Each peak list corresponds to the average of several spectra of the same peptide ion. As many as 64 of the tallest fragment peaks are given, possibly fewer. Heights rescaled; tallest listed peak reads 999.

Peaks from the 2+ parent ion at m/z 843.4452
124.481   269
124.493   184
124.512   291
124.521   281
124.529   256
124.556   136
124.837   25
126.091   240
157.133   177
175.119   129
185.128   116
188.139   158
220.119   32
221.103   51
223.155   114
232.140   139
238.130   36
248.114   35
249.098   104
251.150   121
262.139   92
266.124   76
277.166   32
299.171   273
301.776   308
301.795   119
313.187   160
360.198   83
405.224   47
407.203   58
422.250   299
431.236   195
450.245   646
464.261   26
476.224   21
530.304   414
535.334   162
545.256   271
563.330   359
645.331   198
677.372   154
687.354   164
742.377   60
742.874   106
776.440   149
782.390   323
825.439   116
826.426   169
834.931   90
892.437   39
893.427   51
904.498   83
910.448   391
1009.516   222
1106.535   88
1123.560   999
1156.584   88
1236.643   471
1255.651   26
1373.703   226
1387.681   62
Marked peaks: 175.119 -> y1 +R | 232.140 -> y2 +G | 360.198 -> y3 +Q | 431.236 -> y4 +A | 530.304 -> y5 +V | 645.331 -> y6 +D | 782.390 -> y7 +H | 910.448 -> y8 +Q | 1009.516 -> y9 +V | 1123.560 -> y10 +N | 1236.643 -> y11 +I | 1373.703 -> y12 +H | 687.354 -> y12 2+ | 185.128 -> b2 +AI | 313.187 -> b3 +Q | 450.245 -> b4 +H | 563.330 -> b5 +I | 677.372 -> b6 +N | 776.440 -> b7 +V | 904.498 -> b8 +Q | 1156.584 -> b10 +HD | 1255.651 -> b11 +V | 892.437 -> y8-H2O | 893.427 -> y8-NH3 | 1106.535 -> y10-NH3 | 742.377 -> y13-H2O 2+ | 742.874 -> y13-NH3 2+ | 157.133 -> a2 | 422.250 -> a4 | 535.334 -> a5 | 834.931 -> precursor-NH3 2+ | 223.155 -> int HI-CO | 238.130 -> int QH-CO | 251.150 -> int HI | 266.124 -> int QH | 299.171 -> int VAQ | 464.261 -> int HINV
Interpretation: AIQHINVQHDVAQGR (99%)
Modifications: none; Molecular formula: C71H116N26O22; Calculated mass: 1684.8757 Da; Bond coverage: 13 of 14; Protein: 2-keto-4-pentenoate hydratase (mhpD, P77608)

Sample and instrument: Origin (species): Escherichia coli. These are HCD spectra.